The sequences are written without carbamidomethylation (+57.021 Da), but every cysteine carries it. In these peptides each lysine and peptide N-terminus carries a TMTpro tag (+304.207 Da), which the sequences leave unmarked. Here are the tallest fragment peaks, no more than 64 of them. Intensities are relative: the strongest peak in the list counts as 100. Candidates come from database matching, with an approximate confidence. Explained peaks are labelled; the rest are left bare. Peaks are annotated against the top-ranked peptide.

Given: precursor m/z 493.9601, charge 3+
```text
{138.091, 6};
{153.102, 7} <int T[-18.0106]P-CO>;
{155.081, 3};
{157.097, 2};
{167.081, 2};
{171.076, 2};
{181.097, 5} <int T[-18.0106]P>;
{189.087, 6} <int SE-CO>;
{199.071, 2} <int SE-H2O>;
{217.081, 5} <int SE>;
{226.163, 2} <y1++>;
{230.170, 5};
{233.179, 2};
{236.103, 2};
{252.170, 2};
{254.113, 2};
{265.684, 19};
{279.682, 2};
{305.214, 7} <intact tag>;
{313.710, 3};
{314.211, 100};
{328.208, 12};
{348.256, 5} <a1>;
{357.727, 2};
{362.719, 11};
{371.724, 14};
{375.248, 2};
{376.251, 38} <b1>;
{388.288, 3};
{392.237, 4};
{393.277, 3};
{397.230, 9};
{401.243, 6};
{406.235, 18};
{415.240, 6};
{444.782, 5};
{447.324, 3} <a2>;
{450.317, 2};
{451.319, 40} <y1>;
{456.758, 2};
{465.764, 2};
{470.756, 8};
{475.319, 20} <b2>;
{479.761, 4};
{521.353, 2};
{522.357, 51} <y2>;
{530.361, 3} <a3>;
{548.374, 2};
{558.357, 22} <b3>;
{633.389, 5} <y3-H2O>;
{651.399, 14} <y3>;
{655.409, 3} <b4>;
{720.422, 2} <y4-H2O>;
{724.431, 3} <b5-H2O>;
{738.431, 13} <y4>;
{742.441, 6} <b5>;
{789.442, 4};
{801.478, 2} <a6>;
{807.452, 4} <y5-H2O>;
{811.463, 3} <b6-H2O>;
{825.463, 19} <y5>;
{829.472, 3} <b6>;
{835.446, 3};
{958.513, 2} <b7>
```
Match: AVT[-18.0106]PSSEAK 90%
Modifications: dehydration on T3
Formula: C53[13C]14H112N12[15N]4O20
Theoretical neutral mass: 1478.8590 Da
Precursor mass error: -0.3 ppm
Matched intensity: 52%
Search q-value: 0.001
From protein: Ataxin-2 (ATXN2, Q99700)
Position in protein: 739-747
Protein's organism: Homo sapiens

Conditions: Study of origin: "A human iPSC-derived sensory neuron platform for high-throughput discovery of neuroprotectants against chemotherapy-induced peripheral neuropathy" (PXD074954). This one is from Homo sapiens. Recorded for this sample: run type: fraction series; extract: Fe-NTA phosphopeptide enrichment; fraction: 4. Digestion protease: trypsin. These are HCD spectra acquired on Orbitrap Ascend.